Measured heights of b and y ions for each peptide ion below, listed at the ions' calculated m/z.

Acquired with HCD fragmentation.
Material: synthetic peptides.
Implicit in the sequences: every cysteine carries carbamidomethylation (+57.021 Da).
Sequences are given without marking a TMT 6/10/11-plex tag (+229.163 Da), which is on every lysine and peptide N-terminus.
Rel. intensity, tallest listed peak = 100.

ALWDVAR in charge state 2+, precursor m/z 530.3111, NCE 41
175.1190	100	y(1)
246.1561	10	y(2)
301.2073	44	b(1)
345.2245	93	y(3)
414.2914	41	b(2)
460.2514	7	y(4)
600.3707	11	b(3)
646.3307	6	y(5)
715.3976	95	b(4)
759.4148	7	y(6)
814.4661	8	b(5)

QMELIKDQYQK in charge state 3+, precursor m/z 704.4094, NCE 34
358.2288	78	b(1)
376.2757	89	y(1)
489.2693	33	b(2)
504.3343	44	y(2)
601.3726	44	b(6)^2
618.3119	56	b(3)
634.3741	22	y(6)^2
658.8860	100	b(7)^2
667.3976	33	y(3)
722.9153	22	b(8)^2
731.3959	44	b(4)
795.4562	67	y(4)
804.4470	11	b(9)^2
811.9796	22	y(9)^2
844.4800	11	b(5)
877.4998	33	y(10)^2
910.4832	22	y(5)

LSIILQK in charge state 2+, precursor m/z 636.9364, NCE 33
343.2543	100	b(1)
376.2757	67	y(1)
430.2863	58	b(2)
504.3343	57	y(2)
543.3704	66	b(3)
617.4184	88	y(3)
656.4544	73	b(4)
730.5024	77	y(4)
769.5385	44	b(5)
843.5865	24	y(5)
897.5970	21	b(6)
930.6185	73	y(6)

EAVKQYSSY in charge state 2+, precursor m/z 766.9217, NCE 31
182.0812	5	y(1)
269.1132	8	y(2)
359.2128	47	b(1)
430.2499	41	b(2)
443.7917	37	b(4)^2
507.8210	74	b(5)^2
529.3184	37	b(3)
589.3527	98	b(6)^2
632.8687	100	b(7)^2
676.3847	73	b(8)^2
886.5762	12	b(4)
1004.5250	46	y(6)
1014.6348	7	b(5)
1103.5934	19	y(7)
1174.6306	40	y(8)

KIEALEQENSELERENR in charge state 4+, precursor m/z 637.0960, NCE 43
175.1190	81	y(1)
287.6564	25	y(4)^2
289.1619	60	y(2)
294.2177	40	b(1)^2
350.7597	17	b(2)^2
352.1777	3	y(5)^2
408.7198	23	y(6)^2
415.2810	95	b(3)^2
418.2045	19	y(3)
450.7996	100	b(4)^2
507.3416	62	b(5)^2
516.7571	4	y(8)^2
571.8629	70	b(6)^2
573.7785	11	y(9)^2
587.4281	17	b(1)
635.8922	30	b(7)^2
638.2998	4	y(10)^2
700.4135	13	b(8)^2
702.3291	8	y(11)^2
703.3482	4	y(5)
766.8504	6	y(12)^2
791.0884	4	b(16)^3
816.4323	3	y(6)
823.3925	5	y(13)^2
829.5547	8	b(3)
858.9110	8	y(14)^2
900.5919	10	b(4)
923.4323	3	y(15)^2
979.9743	6	y(16)^2
1142.7185	5	b(6)

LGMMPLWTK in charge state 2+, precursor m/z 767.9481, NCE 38
343.2543	52	b(1)
376.2757	58	y(1)
400.2757	57	b(2)
437.2734	2	y(5)^2
477.3234	55	y(2)
531.3162	100	b(3)
662.3567	65	b(4)
663.4027	37	y(3)
759.4095	8	b(5)
776.4868	7	y(4)
872.4935	22	b(6)
873.5396	67	y(5)
1004.5800	12	y(6)
1058.5729	8	b(7)
1135.6205	3	y(7)
1159.6205	4	b(8)
1192.6420	16	y(8)

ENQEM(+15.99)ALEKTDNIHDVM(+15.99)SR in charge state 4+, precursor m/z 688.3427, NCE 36
175.1190	27	y(1)
262.1510	9	y(2)
359.2128	21	b(1)
380.6740	76	y(6)^2
409.1864	7	y(3)
437.2160	9	y(7)^2
473.2557	42	b(2)
494.2375	13	y(8)^2
508.2548	39	y(4)
520.9382	4	y(11)^3
551.7509	4	y(9)^2
563.9525	3	y(12)^3
601.3143	93	b(3)
601.6471	6	y(13)^3
623.2817	76	y(5)
625.3262	7	y(14)^3
674.3380	6	y(15)^3
710.0297	4	b(14)^3
730.3569	100	b(4)
748.3720	15	b(15)^3
760.3406	75	y(6)
774.4106	16	b(9)^2
780.9037	14	y(11)^2
781.3948	13	b(16)^3
824.9344	4	b(10)^2
845.4250	37	y(12)^2
873.4247	9	y(7)
877.3923	23	b(5)
882.4479	31	b(11)^2
901.9670	21	y(13)^2
937.4856	22	y(14)^2
939.4694	63	b(12)^2
948.4294	38	b(6)
987.4677	15	y(8)
996.0114	21	b(13)^2
1011.0033	5	y(15)^2
1061.5134	4	b(7)
1102.4946	7	y(9)
1139.5538	10	y(17)^2
1190.5560	4	b(8)
1203.5422	5	y(10)